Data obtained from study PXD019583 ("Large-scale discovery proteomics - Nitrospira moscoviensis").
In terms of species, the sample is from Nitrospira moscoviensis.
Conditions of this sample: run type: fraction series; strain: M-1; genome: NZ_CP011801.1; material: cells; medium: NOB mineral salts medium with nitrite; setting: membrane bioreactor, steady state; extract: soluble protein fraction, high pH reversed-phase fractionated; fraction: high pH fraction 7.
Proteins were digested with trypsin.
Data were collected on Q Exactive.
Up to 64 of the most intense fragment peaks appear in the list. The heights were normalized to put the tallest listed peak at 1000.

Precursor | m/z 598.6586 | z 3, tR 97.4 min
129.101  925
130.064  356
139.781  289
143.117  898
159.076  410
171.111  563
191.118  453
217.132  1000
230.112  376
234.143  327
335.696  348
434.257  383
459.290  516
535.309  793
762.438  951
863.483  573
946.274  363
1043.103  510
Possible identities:
1) VAAGTALEAFTGAVTSSLK [fairly confident, 90%]
Modified residues: none; Calculated monoisotopic mass: 1792.9571 Da; Precursor mass error: -1.7 ppm; Explained intensity: 59%; Bond coverage: 5 of 18; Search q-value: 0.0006; Protein's organism: Nitrospira moscoviensis; Order taken from the database: V1-A2, A3-F10, G12-V14, S16-K19
Fragment assignments: y(4) = 434.257, y(5) = 535.309, y(8) = 762.438, y(9) = 863.483, b(2) = 171.111, y(1)-H2O = 129.101, a(2) = 143.117, int(GT) = 159.076, int(AGT) = 230.112